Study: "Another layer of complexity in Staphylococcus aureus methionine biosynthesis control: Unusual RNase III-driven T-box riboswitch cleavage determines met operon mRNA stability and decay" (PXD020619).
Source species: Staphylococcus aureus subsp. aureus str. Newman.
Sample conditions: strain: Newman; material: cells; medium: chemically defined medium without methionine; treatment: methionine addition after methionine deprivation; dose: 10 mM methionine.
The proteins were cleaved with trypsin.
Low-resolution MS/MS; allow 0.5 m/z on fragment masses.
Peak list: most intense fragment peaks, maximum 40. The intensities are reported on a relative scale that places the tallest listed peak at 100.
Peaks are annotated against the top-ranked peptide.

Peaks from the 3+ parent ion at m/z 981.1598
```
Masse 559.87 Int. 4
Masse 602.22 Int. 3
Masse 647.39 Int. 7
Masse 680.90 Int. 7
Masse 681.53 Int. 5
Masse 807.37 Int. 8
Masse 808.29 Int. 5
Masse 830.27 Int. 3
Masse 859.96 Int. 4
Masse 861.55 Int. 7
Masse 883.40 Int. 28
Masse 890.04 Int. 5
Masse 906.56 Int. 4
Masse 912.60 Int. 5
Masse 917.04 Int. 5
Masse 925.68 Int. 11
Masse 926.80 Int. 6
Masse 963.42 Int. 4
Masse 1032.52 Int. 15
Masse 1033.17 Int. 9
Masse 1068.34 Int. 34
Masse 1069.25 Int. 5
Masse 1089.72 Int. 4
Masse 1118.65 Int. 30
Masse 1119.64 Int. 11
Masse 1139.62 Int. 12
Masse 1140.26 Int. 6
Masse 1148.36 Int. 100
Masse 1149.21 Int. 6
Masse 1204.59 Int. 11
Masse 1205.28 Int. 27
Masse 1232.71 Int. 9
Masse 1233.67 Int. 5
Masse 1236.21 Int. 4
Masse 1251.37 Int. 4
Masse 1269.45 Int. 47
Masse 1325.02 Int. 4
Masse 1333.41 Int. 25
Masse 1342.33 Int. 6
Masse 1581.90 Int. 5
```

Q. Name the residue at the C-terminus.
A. It is lysine (K).

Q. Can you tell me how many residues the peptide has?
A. Length: 25 residues.

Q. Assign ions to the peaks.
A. 906.56 (y8+), 1118.65 (y10+), 559.87 (y10++), 1232.71 (y11+), 680.90 (y12++), 925.68 (y16++), 1032.52 (y18++), 1148.36 (y20++), 1204.59 (y21++), 1269.45 (y22++), 1333.41 (y23++), 647.39 (b5+), 807.37 (b6+), 1581.90 (b13+), 912.60 (b15++), 1068.34 (y19++ or b18++), 808.29 (b6+ M+1), 1119.64 (y10+ M+1), 1233.67 (y11+ M+1)

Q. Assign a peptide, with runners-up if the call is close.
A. YLQEIC[Carbamidomethyl]AVDQDFVKNPDVTVEAFLK 0.99

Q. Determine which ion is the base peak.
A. The signal at m/z 1148.36 is annotated y20++: the last 20 residues (CAVDQDFVKNPDVTVEAFLK), charge 2+.

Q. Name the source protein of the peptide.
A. Elongation factor Ts (tsf, A6QGF7), residues 235 to 259.

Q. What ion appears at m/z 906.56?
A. m/z: 906.56 | Ion: y8+ | Description: the last 8 residues (VTVEAFLK), charge 1+